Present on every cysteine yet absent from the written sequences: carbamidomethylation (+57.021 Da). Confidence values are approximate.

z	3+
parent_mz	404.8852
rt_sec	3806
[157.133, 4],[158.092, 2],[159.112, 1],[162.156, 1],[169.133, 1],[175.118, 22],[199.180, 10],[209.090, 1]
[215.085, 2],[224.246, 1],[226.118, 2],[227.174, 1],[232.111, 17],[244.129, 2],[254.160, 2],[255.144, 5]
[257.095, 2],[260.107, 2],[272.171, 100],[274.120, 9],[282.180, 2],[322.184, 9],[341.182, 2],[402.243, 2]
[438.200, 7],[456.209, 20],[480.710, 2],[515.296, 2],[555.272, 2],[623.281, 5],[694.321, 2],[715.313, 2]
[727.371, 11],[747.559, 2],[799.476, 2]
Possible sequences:
1) ILCVPDKDPR, 0.98
Mods: only the fixed ones | Elemental formula: C52H89N15O16S | Calculated monoisotopic mass: 1211.6332 Da | Matched intensity: 80% | Bonds covered: 5 of 9 | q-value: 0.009 | Precursor neutral mass: 1211.634 Da | Residues the ladder does not order: C3-V4, P5-D6, K7-D8
Fragment matches: {"158.092": "y1-NH3", "175.118": "y1", "199.180": "a2", "227.174": "b2", "232.111": "internal-CV-CO", "244.129": "internal-DK", "254.160": "y2-H2O", "255.144": "y2-NH3", "260.107": "internal-CV", "272.171": "y2", "274.120": "internal-LC", "341.182": "internal-PDK", "456.209": "internal-PDKD", "515.296": "y4", "727.371": "y6"}

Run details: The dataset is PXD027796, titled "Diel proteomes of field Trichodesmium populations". Conditions of this sample: organism: Trichodesmium; material: colonies of mixed morphology; setting: open ocean surface, subtropical Atlantic; extract: SDS protein extract, tryptic digest. The enzyme used for digestion was trypsin. The experiment used Q Exactive HF as its mass spectrometer.